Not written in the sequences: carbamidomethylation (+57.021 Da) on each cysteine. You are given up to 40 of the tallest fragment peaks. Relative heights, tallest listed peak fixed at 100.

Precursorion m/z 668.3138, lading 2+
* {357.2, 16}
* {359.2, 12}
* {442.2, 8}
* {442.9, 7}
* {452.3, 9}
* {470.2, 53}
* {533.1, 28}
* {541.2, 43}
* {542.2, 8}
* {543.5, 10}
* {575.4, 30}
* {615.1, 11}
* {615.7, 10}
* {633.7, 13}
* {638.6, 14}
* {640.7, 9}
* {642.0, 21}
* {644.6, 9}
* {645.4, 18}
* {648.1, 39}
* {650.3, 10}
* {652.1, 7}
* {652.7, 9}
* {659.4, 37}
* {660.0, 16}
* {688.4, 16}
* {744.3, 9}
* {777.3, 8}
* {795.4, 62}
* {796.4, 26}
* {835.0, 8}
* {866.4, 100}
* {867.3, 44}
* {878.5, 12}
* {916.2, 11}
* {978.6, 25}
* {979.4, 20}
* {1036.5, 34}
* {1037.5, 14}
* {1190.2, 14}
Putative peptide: ADIGIAFDGDADR [secure]
PTMs: none
Share of listed intensity explained: 68%
Protein match: Phosphoglucosamine mutase (glmM, A0AAC9QWW3)
Residues: 229-241
Organism: Eubacterium limosum
Order not shown by the fragments: A1-D2, G9-R13
Ion assignments:
866.4 → y8
795.4 → y7
470.2 → b5
867.3 → y8+i
541.2 → b6
648.1 → y6
659.4 → parent-18^2
1036.5 → y10
575.4 → y11^2
533.1 → y5
796.4 → y7+i
688.4 → b7
357.2 → b4
1037.5 → y10+i
452.3 → b5-18
542.2 → b6+i
442.2 → a5
777.3 → y7-18

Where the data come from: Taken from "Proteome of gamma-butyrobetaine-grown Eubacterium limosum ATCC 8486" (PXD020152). The material is from Eubacterium limosum. Proteins were subjected to digestion with trypsin. Instrument of acquisition: Orbitrap Fusion. Expect fragment mass errors of up to 0.5 m/z.